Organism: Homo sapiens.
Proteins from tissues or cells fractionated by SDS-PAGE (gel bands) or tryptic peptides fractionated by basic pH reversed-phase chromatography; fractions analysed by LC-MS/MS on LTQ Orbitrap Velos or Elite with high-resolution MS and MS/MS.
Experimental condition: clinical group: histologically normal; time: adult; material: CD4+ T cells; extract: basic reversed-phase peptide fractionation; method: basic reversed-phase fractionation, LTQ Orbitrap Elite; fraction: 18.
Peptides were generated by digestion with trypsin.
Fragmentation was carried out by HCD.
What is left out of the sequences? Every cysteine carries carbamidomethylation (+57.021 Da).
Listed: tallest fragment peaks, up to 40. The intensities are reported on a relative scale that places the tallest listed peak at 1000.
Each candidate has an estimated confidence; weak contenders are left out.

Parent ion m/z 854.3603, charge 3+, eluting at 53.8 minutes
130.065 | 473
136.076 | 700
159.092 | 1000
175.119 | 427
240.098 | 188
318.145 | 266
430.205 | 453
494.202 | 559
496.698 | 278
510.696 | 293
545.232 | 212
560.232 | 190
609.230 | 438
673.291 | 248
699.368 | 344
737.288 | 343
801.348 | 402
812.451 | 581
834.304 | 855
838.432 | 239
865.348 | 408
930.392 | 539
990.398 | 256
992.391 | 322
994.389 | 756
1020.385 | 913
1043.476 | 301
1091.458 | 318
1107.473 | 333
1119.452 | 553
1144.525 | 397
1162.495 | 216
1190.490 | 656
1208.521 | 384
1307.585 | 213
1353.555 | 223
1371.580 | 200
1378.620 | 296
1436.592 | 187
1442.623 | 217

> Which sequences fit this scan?
ERDSEGCWVAYTLEQQDGM[+15.9949]DR
Est. probability: 99%

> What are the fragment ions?
159.092  imm. W
1020.385  b8
834.304  b7
994.389  y8
136.076  imm. Y
1190.490  b10
494.202  y4
1119.452  b9
930.392  y8-CH4SO
430.205  y4-CH4SO
609.230  y5
175.119  y1
865.348  y7
801.348  y7-CH4SO
1144.525  y10-CH4SO
1208.521  y10
737.288  y6
1107.473  y9
992.391  a8
1091.458  a9
1043.476  y9-CH4SO
1378.620  y12-CH4SO
510.696  b8²⁺
673.291  y6-CH4SO
1353.555  b11
1442.623  y12
1162.495  a10
1307.585  y11-CH4SO
545.232  y9-H2O²⁺
1371.580  y11
560.232  b9²⁺
1436.592  b12-H2O

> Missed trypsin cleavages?
Yes, 1: after R2.